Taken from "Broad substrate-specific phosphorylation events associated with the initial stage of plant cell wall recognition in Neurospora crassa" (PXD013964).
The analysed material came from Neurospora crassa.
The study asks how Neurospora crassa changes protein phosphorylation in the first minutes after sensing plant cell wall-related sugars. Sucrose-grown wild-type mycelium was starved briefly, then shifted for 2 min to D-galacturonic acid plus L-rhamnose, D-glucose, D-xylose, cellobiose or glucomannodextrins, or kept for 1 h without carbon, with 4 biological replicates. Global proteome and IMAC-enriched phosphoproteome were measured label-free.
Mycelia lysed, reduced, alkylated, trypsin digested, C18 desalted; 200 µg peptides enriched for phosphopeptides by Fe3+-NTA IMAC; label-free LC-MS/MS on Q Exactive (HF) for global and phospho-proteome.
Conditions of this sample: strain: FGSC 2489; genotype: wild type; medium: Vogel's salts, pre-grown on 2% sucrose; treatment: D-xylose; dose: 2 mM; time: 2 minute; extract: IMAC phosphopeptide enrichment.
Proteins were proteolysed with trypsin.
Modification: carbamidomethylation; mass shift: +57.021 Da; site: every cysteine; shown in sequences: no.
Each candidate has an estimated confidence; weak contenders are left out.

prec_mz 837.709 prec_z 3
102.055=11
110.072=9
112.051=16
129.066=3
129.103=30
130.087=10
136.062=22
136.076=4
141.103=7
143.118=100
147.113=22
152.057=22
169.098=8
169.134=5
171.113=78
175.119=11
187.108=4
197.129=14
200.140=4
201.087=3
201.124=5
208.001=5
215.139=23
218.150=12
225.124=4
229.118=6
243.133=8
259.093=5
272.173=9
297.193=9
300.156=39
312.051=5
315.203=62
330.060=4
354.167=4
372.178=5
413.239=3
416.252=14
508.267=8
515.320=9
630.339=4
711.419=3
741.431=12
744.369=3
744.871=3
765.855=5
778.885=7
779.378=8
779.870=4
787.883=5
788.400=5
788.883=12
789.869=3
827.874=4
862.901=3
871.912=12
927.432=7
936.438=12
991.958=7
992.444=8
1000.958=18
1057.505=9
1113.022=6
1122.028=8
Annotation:
- 147.113: y1+ +K
- 218.150: y2+ +A
- 315.203: y3+ +P
- 416.252: y4+ +T
- 515.320: y5+ +V
- 744.369: y13++
- 827.874: y14++ +S[Phospho]
- 171.113: b2+ +AV
- 300.156: b3+ +E
- 413.239: b4+ +I
- 129.103: y1-H2O+
- 130.087: y1-NH3+
- 200.140: y2-H2O+
- 201.124: y2-NH3+
- 297.193: y3-H2O+
- 778.885: y14-H3PO4++
- 871.912: y16-H3PO4++
- 936.438: y17-H3PO4++
- 1000.958: y18-H3PO4++
- 1057.505: y19-H3PO4++
- 1122.028: y20-H3PO4++
- 143.118: a2+
- 141.103: int(PA-CO)
- 169.098: int(PA)
- 201.087: int(EA)
- 215.139: int(EI-CO)
- 225.124: int(EI-H2O)
- 229.118: int(VE)
- 243.133: int(EI)
- 259.093: int(EE)
- 354.167: int(EIE-H2O)
- 372.178: int(EIE)
- 102.055: immonium E
- 744.871: y13++ isotope
Top candidate: AVEIEEADS[Phospho]EREEEGKDVTPAK - 99%
Molecular formula: C100H164N27O46P | Calculated mass: 2510.1061 Da | Protein: Chromo domain-containing protein (NCU08362, V5IQU3) | Protein's organism: Neurospora crassa | Order not fixed by the main ion series: A1-V2, E5-D8, E10-D17